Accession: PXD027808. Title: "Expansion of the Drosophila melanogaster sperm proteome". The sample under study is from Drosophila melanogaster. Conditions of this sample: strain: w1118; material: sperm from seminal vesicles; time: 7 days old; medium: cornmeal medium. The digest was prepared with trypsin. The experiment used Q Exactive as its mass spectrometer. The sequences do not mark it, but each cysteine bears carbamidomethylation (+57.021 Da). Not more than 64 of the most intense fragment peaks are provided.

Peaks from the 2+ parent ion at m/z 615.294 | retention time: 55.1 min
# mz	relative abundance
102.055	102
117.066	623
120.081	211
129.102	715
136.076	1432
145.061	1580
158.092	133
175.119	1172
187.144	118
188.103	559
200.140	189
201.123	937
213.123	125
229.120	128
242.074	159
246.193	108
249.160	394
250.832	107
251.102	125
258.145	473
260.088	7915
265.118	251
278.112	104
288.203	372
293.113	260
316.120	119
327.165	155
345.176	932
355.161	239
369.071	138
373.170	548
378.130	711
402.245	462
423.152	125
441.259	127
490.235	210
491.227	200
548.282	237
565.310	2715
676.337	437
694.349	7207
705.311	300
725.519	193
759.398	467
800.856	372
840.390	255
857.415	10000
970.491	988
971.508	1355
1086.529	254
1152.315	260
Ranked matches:
- SGDLYEYNIR | 99%
PTMs: none
Formula: C54H80N14O19
Calculated monoisotopic mass: 1228.5724 Da
Matched intensity: 83%
Backbone bonds with an ion: 8 of 9
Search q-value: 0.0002
Source protein: AT05261p (CG31652, Q58CJ1)
Species: Drosophila melanogaster
Observed mass: 1228.573 Da
Residues the ladder does not order: S1-G2
Fragment annotation: y_6 (857.415) | b_3 (260.088) | y_5 (694.349) | y_4 (565.310) | b_2 (145.061) | imm(Y) (136.076) | y_1 (175.119) | y_7 (970.491) | int. DL-CO (201.123) | a_4 (345.176) | a_2 (117.066) | b_4 (373.170) | y_3 (402.245) | y_5-H2O (676.337) | y_2 (288.203) | int. YE (293.113) | y_6-NH3 (840.390) | int. YE-CO (265.118) | b_4-H2O (355.161) | y_4-NH3 (548.282) | b_3-H2O (242.074) | y_1-NH3 (158.092) | int. DL (229.120) | int. YN (278.112) | imm(E) (102.055)